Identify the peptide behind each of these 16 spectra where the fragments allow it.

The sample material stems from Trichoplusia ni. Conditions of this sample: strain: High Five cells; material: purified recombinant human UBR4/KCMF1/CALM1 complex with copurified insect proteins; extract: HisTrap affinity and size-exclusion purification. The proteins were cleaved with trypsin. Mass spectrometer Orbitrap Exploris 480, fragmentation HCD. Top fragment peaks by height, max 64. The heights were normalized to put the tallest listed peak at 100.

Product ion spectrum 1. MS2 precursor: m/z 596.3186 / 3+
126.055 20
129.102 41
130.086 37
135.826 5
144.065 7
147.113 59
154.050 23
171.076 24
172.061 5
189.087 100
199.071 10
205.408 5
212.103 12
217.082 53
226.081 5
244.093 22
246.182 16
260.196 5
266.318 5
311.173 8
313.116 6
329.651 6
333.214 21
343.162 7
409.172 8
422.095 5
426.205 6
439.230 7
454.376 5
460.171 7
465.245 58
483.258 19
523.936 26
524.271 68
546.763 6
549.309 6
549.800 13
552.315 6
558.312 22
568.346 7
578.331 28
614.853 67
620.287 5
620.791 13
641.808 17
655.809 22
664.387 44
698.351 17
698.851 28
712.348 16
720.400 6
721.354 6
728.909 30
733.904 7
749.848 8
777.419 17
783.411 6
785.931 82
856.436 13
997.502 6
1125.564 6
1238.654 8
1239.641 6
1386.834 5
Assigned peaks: 147.113 [y1 +K], 246.182 [y2 +V], 333.214 [y3 +S], 558.312 [y9 2+], 614.853 [y10 2+ +I], 664.387 [y11 2+ +V], 728.909 [y12 2+ +E], 785.931 [y13 2+ +N], 217.082 [b2 +SE], 460.171 [b4 +NE], 129.102 [y1-H2O], 130.086 [y1-NH3], 549.309 [y9-H2O 2+], 549.800 [y9-NH3 2+], 720.400 [y12-NH3 2+], 777.419 [y13-NH3 2+], 199.071 [b2-H2O], 313.116 [b3-H2O], 189.087 [a2], 226.081 [internal EN-H2O], 244.093 [internal EN], 343.162 [internal NEV]
Match: SENEVIQREQQLSVK (confidence 90%)
Chemical formula: C74H127N23O28
Share of listed intensity explained: 55%
Order not shown by the fragments: S1-E2, Q7-L12

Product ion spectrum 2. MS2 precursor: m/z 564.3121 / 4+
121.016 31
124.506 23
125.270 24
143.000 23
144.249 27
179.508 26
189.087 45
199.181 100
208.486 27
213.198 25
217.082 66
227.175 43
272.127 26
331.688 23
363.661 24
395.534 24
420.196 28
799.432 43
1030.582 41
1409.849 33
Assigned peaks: 1030.582 [y9], 799.432 [y13 2+], 227.175 [b2 +LL], 199.181 [a2]
Match: LLSETLMWHIASQVQELKK (confidence 60%)

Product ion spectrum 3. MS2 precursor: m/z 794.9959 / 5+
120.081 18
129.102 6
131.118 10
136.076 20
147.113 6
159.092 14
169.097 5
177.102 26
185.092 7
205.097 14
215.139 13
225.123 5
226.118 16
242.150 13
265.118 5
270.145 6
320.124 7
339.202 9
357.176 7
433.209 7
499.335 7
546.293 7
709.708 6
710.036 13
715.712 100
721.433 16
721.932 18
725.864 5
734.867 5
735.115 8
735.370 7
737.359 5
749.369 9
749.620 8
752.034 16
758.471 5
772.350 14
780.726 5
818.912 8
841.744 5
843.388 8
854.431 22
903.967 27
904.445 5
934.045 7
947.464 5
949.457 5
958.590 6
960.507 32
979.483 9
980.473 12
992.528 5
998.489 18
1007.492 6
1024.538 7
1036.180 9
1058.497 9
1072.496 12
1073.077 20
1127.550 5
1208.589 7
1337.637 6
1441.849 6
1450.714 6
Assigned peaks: 147.113 [y1 +K], 772.350 [y6], 843.388 [y7 +A], 979.483 [y24 3+], 998.489 [y25 3+ +G], 1036.180 [y26 3+ +I], 205.097 [b2 +GF], 320.124 [b3 +D], 709.708 [b19 3+], 129.102 [y1-H2O], 177.102 [a2], 270.145 [internal PAT], 433.209 [internal PATY], 546.293 [internal PATYI], 120.081 [imm(F)], 136.076 [imm(Y)], 710.036 [b19 3+ isotope]
Match: GFDPATYIIGPEEELPRKLEVMQFVMHAPSDYYK (confidence 90%)
Chemical formula: C183H272N42O53S2
Share of listed intensity explained: 26%
Order not shown by the fragments: G1-F2, P4-I8, P11-L19, E20-H27, P29-Y33

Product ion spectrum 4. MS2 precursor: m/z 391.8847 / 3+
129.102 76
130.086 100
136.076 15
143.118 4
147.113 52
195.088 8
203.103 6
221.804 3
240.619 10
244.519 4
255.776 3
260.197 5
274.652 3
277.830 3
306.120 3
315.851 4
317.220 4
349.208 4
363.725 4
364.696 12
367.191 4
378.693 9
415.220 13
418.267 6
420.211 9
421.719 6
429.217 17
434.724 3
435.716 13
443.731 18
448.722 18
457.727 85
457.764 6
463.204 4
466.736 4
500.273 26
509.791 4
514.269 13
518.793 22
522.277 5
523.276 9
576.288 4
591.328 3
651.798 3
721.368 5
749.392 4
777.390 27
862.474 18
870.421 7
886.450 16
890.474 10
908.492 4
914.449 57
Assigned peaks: 147.113 [y1 +K], 260.197 [y2 +L], 317.220 [y3 +G], 418.267 [y4 +T], 518.793 [y9 2+], 195.088 [b2 +HG], 240.619 [b4 2+ +ER], 378.693 [b6 2+ +LY], 429.217 [b7 2+ +T], 914.449 [b8 +G], 457.727 [b8 2+], 514.269 [b9 2+ +L], 129.102 [y1-H2O], 130.086 [y1-NH3], 509.791 [y9-H2O 2+], 306.120 [b3-H2O], 463.204 [b4-NH3], 576.288 [b5-NH3], 420.211 [b7-H2O 2+], 448.722 [b8-H2O 2+], 886.450 [a8], 136.076 [imm(Y)]
Match: HGERLYTGLK (confidence 95%)
Chemical formula: C52H84N16O15
Share of listed intensity explained: 69%
Order not shown by the fragments: E3-R4, L5-Y6

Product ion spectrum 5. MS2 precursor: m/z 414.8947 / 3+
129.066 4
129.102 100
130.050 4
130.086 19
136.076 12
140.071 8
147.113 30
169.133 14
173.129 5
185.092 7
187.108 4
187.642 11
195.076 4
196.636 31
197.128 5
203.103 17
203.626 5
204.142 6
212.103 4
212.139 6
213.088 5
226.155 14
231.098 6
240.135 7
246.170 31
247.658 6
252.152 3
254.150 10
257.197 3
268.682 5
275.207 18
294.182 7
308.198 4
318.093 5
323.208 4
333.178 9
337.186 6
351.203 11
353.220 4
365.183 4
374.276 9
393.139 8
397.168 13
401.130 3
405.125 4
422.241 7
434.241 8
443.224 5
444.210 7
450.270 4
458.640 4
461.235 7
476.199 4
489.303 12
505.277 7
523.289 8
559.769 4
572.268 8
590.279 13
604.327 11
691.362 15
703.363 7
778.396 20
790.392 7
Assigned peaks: 147.113 [y1 +K], 333.178 [y3 +GE], 461.235 [y4 +Q], 590.279 [y5 +E], 703.363 [y6 +L], 790.392 [y7 +S], 129.102 [y1-H2O], 130.086 [y1-NH3], 443.224 [y4-H2O], 444.210 [y4-NH3], 572.268 [y5-H2O], 240.135 [b2-NH3], 337.186 [b3-NH3], 523.289 [b5-NH3]
Match: QKPVSLEQGEK (confidence 99%)
Chemical formula: C53H91N15O19
Share of listed intensity explained: 36%
Order not shown by the fragments: Q1-V4, G9-E10

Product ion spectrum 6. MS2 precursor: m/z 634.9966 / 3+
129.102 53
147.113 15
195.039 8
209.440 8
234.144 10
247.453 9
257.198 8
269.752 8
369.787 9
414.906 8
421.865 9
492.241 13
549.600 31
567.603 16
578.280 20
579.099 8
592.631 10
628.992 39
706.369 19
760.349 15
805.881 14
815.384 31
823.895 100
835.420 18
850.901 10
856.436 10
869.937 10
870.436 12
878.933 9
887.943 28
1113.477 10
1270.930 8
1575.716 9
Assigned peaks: 147.113 [y1 +K], 234.144 [y2 +S], 492.241 [y6], 823.895 [y18 2+], 549.600 [y18 3+], 887.943 [y19 2+ +K], 257.198 [b2 +KK], 129.102 [b2 2+], 706.369 [b14 2+], 835.420 [b18 2+], 878.933 [b19 2+ +S], 815.384 [y18-NH3 2+], 869.937 [b19-H2O 2+], 628.992 [precursor-H2O 3+], 870.436 [b19-H2O 2+ isotope]
Match: KKPSPSRRGSSAGDGGSGSK (confidence 90%)
Chemical formula: C75H131N29O29
Share of listed intensity explained: 67%
Order not shown by the fragments: P3-D14, G15-G18

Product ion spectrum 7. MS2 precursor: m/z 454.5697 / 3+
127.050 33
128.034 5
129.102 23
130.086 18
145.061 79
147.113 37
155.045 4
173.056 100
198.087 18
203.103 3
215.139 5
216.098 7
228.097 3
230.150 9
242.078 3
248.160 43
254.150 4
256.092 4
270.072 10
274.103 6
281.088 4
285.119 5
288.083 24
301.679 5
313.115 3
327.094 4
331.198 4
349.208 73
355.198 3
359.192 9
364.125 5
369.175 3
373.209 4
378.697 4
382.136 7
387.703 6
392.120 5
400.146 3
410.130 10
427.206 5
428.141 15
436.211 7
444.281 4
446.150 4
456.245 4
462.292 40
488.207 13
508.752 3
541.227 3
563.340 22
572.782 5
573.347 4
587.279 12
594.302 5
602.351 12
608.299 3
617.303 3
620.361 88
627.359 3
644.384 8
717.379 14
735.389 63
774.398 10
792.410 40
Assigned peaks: 147.113 [y1 +K], 573.347 [y5], 644.384 [y6 +A], 488.207 [b4], 587.279 [b5 +V], 508.752 [b9 2+], 572.782 [b10 2+ +Q], 608.299 [b11 2+ +A], 129.102 [y1-H2O], 130.086 [y1-NH3], 627.359 [y6-NH3]
Match: SREDVMAARQAK (confidence 90%)
Chemical formula: C54H96N20O19S
Share of listed intensity explained: 13%
Order not shown by the fragments: S1-D4, A8-R9

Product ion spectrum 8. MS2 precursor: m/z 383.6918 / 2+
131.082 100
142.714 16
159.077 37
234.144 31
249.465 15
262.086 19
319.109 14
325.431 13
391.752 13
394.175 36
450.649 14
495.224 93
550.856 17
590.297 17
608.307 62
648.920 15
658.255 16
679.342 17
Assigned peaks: 234.144 [y2 +SK], 394.175 [y3 +C(+57.02)], 495.224 [y4 +T], 608.307 [y5 +I], 679.342 [y6 +A], 159.077 [b2 +SA], 590.297 [y5-H2O], 131.082 [a2], 262.086 [internal TC(+57.02)]
Match: SAITC(+57.02)SK (confidence 95%)
Chemical formula: C30H55N9O12S
Share of listed intensity explained: 76%
Order not shown by the fragments: S6-K7

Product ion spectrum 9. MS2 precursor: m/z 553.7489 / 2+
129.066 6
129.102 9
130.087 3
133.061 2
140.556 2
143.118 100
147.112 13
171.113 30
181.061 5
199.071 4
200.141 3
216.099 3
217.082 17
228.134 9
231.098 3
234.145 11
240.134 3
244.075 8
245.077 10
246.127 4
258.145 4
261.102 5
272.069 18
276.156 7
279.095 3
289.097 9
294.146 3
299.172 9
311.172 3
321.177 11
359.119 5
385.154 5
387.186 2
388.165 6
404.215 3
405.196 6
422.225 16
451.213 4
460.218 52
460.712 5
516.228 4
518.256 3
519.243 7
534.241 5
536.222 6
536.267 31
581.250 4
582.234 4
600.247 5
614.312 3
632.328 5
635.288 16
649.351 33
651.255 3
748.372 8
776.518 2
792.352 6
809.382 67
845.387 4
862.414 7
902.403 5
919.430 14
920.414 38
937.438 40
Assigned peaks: 147.112 [y1 +K], 276.156 [y2 +E], 405.196 [y3 +E], 534.241 [y4 +E], 635.288 [y5 +T], 748.372 [y6 +L], 862.414 [y7 +N], 245.077 [b2 +DE], 359.119 [b3 +N], 129.102 [y1-H2O], 130.087 [y1-NH3], 258.145 [y2-H2O], 387.186 [y3-H2O], 516.228 [y4-H2O], 845.387 [y7-NH3], 217.082 [a2]
Match: DENLTEEEK (confidence 90%)
Chemical formula: C44H71N11O22
Share of listed intensity explained: 16%
Order not shown by the fragments: D1-E2

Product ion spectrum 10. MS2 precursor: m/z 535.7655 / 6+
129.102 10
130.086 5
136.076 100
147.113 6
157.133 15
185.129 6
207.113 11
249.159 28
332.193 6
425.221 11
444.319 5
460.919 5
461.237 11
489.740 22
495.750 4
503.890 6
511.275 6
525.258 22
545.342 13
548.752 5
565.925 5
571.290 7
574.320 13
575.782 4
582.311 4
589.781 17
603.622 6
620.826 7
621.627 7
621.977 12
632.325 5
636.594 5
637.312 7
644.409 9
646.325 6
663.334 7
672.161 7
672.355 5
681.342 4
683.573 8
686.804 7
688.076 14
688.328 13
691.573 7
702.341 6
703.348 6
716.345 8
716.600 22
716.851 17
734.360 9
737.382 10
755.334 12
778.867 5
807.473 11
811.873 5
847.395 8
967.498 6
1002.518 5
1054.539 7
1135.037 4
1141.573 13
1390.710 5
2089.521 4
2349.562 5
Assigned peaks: 147.113 [y1 +K], 545.342 [y4 +ERL], 644.409 [y5 +V], 807.473 [y6 +Y], 967.498 [y7 +C(+57.02)], 1054.539 [y8 +S], 1141.573 [y9 +S], 571.290 [y9 2+], 620.826 [y10 2+ +V], 621.977 [y16 3+], 489.740 [y25 6+], 129.102 [y1-H2O], 130.086 [y1-NH3], 249.159 [a2], 136.076 [imm(Y)]
Match: LYALNADRQWDDRGTGHVSSC(+57.02)YVERLK (confidence 90%)
Chemical formula: C138H213N43O44S
Share of listed intensity explained: 39%
Order not shown by the fragments: L1-Y2, A3-D11, D12-H17, E24-L26

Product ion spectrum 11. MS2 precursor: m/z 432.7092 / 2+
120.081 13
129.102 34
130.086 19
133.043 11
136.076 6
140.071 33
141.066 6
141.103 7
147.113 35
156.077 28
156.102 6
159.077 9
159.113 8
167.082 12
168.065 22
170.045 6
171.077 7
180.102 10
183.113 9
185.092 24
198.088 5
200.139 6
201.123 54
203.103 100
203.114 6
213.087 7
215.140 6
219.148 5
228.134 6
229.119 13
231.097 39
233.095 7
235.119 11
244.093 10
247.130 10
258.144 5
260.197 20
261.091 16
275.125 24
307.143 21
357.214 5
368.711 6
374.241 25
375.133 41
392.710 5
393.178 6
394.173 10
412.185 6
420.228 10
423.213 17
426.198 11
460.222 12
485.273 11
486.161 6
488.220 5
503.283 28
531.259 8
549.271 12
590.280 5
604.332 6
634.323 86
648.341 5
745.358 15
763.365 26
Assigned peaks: 147.113 [y1 +K], 260.197 [y2 +L], 374.241 [y3 +N], 503.283 [y4 +E], 634.323 [y5 +M], 763.365 [y6 +E], 231.097 [b2 +TE], 129.102 [y1-H2O], 130.086 [y1-NH3], 357.214 [y3-NH3], 485.273 [y4-H2O], 745.358 [y6-H2O], 213.087 [b2-H2O], 203.103 [a2], 375.133 [internal MEN], 488.220 [internal MENL]
Match: TEMENLK (confidence 98%)
Chemical formula: C35H61N9O14S
Share of listed intensity explained: 48%
Order not shown by the fragments: none

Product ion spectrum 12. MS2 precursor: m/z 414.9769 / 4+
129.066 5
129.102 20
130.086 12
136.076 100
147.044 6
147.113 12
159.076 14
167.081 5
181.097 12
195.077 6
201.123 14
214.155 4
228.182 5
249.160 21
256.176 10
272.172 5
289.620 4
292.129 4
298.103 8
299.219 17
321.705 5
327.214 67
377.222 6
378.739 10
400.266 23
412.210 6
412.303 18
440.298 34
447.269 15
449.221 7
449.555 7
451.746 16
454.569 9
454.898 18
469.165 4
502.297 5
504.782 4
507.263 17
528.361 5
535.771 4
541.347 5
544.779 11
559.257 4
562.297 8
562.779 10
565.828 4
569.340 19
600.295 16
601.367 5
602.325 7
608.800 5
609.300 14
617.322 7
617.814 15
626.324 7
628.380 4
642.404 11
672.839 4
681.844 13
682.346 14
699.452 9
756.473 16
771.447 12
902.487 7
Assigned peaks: -
Match: unknown

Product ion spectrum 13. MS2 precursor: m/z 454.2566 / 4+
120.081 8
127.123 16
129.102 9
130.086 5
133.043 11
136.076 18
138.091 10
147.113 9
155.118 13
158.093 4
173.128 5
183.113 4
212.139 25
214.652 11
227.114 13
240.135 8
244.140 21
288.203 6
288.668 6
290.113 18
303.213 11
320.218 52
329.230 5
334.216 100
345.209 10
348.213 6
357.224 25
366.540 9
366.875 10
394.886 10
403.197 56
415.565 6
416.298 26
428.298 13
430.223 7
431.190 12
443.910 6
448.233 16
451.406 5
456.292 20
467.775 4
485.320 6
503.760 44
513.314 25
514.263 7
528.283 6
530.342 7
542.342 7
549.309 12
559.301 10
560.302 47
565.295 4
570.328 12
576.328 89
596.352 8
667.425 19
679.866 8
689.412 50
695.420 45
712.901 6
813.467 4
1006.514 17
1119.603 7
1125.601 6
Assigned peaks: -
Match: no reliable match

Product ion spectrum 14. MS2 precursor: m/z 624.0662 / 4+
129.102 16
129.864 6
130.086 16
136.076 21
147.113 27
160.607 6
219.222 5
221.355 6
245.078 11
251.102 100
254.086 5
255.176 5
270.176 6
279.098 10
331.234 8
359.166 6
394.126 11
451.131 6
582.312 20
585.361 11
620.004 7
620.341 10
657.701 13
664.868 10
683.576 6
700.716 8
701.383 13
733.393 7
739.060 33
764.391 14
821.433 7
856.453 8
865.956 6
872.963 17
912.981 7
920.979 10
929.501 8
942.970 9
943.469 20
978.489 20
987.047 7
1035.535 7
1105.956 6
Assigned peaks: 147.113 [y1 +K], 331.234 [y3 +AI], 664.868 [y11 2+], 872.963 [y15 2+], 582.312 [y15 3+], 929.501 [y16 2+ +L], 620.004 [y16 3+], 657.701 [y17 3+ +L], 700.716 [y18 3+ +E], 739.060 [y19 3+ +D], 279.098 [b2 +DY], 394.126 [b3 +D], 129.102 [y1-H2O], 130.086 [y1-NH3], 620.341 [y10-H2O 2+], 251.102 [a2], 245.078 [internal DE], 136.076 [imm(Y)]
Match: DYDELLTLSDARREQLEDAIK (confidence 90%)
Chemical formula: C106H173N29O40
Share of listed intensity explained: 63%
Order not shown by the fragments: D1-Y2, T7-D10, A11-D18, A19-I20

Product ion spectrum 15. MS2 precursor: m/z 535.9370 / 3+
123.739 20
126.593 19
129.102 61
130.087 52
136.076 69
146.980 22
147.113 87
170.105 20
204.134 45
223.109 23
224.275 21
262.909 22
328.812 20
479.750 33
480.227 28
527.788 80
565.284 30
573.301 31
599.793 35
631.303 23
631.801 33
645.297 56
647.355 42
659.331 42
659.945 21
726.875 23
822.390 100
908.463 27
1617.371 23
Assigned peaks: 147.113 [y1 +K], 647.355 [y6], 659.331 [b6], 822.390 [b7 +Y], 480.227 [b8 2+ +H], 565.284 [b10 2+ +LG], 645.297 [b11 2+ +C(+57.02)], 129.102 [y1-H2O], 130.087 [y1-NH3], 136.076 [imm(Y)]
Match: VRC(+57.02)GSVYHLGC(+57.02)AVK (confidence 90%)
Chemical formula: C68H112N22O19S2
Share of listed intensity explained: 51%
Order not shown by the fragments: V1-V6, L9-G10, A12-V13

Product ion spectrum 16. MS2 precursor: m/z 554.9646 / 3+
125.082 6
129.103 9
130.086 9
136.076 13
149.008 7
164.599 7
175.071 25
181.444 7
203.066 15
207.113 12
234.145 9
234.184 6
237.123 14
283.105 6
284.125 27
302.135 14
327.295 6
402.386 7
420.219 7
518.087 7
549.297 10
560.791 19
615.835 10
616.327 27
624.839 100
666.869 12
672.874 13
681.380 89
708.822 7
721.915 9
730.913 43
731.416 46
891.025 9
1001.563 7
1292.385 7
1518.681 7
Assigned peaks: 234.145 [y2 +SK], 624.839 [y10 2+], 681.380 [y11 2+ +L], 730.913 [y12 2+ +V], 203.066 [b2 +DS], 302.135 [b3 +V], 129.103 [y1-H2O], 130.086 [y1-NH3], 615.835 [y10-H2O 2+], 616.327 [y10-NH3 2+], 721.915 [y12-H2O 2+], 284.125 [b3-H2O], 175.071 [a2], 731.416 [y12 2+ isotope]
Match: DSVLPFRLTRDESK (confidence 90%)
Chemical formula: C72H119N21O24
Share of listed intensity explained: 69%
Order not shown by the fragments: D1-S2, P5-E12, S13-K14